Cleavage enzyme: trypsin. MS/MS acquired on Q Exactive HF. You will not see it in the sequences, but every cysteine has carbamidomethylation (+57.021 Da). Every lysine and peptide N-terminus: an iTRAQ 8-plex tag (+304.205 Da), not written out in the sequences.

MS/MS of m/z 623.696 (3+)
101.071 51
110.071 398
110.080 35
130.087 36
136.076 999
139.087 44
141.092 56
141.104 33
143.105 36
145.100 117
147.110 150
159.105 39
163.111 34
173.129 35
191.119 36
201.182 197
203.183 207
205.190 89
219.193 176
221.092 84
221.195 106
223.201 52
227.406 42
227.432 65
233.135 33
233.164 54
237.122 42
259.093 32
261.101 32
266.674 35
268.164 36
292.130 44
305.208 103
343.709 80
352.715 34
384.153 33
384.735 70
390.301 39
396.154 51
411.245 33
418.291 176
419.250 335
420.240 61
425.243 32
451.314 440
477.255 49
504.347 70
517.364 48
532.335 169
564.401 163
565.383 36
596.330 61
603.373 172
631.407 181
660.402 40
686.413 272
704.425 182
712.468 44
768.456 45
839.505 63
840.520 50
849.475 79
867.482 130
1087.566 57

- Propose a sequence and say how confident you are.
  - NIATYYGAFIK, firm, 99%

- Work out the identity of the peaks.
  136.08	imm(Y)
221.09	internal YG
292.13	internal YGA
384.15	internal YYG
419.25	b1
451.31	y1
504.35	a2
532.34	b2
564.40	y2
603.37	b3
686.41	b4-H2O
704.43	b4
849.48	b5-H2O
867.48	b5
1087.57	b7

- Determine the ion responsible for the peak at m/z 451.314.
  The identity of the m/z 451.314 peak is y1: the last residue (K), charge 1+.

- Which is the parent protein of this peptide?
  non-specific serine/threonine protein kinase (TNIK, A0A452F118), residues 81 to 91; number of other genes with the same peptide: 16.

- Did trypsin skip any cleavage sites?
  No.